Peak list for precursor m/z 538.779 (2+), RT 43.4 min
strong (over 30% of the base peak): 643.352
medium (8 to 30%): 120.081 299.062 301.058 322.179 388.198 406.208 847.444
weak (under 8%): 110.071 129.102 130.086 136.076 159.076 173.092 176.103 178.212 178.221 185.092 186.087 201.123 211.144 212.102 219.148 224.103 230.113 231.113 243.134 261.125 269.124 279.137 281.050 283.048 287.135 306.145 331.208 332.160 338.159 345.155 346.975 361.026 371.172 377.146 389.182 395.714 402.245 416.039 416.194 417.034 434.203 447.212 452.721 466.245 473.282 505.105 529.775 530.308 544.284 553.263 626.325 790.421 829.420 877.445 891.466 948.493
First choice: GATGFPGSAGRV
Reliability: almost certain, 99%
Theoretical neutral mass: 1075.5411 Da
Matched intensity: 60%
Cleavages seen: 6 of 11
Peak identities: 120.08 = imm. F, 159.08 = int. TG, 173.09 = int. AT, 212.10 = b(3)-H2O+, 230.11 = b(3)+, 269.12 = b(4)-H2O+, 287.14 = b(4)+, 306.15 = int. TGF, 322.18 = y(7)++, 331.21 = y(3)+, 389.18 = int. FPGS, 395.71 = y(8)++, 402.25 = y(4)+, 406.21 = a(5)+, 416.19 = b(5)-H2O+, 434.20 = b(5)+, 529.78 = prec-H2O++, 626.33 = y(7)-NH3+, 643.35 = y(7)+, 790.42 = y(8)+, 847.44 = y(9)+, 948.49 = y(10)+

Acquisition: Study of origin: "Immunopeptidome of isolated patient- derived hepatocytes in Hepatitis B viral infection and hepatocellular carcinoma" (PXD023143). Species sampled: Homo sapiens. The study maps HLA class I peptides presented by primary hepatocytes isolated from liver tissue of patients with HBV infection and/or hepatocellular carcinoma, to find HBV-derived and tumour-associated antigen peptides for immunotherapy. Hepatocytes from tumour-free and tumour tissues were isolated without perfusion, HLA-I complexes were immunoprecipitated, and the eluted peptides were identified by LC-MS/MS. The sample: extract: HLA-I bound peptides (immunoprecipitation). The spectra come from peptides that were not subjected to protease digestion. MS instrument: Orbitrap Fusion Lumos | fragmentation: HCD.